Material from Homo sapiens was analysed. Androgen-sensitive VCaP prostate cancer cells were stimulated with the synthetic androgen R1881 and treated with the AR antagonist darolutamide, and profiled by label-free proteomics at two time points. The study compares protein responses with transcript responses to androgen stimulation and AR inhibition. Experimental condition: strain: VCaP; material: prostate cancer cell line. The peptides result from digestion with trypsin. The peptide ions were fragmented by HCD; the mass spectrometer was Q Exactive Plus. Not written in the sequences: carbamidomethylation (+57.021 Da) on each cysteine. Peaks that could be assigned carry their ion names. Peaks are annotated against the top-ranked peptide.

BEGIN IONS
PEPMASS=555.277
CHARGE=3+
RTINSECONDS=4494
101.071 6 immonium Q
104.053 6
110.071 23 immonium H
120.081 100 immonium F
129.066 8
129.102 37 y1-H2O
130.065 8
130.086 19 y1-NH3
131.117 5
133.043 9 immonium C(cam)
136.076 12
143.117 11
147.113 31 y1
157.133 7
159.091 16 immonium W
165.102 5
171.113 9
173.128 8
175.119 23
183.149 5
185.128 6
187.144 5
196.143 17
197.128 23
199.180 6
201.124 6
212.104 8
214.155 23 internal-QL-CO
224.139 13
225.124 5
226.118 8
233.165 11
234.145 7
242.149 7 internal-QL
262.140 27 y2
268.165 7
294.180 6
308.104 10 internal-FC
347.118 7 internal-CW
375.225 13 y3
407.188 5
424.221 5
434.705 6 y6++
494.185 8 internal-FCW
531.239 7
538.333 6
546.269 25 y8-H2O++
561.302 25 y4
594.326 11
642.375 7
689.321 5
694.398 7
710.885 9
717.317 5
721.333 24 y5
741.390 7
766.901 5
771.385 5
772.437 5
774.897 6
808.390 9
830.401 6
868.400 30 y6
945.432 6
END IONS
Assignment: NFHRQLFCWIDK
Match probability: 65%
Alternatives: NFHRQLFCWLDK (prob. 35%)
Leucine and isoleucine cannot be told apart here.
Neutral mass: 1662.809 Da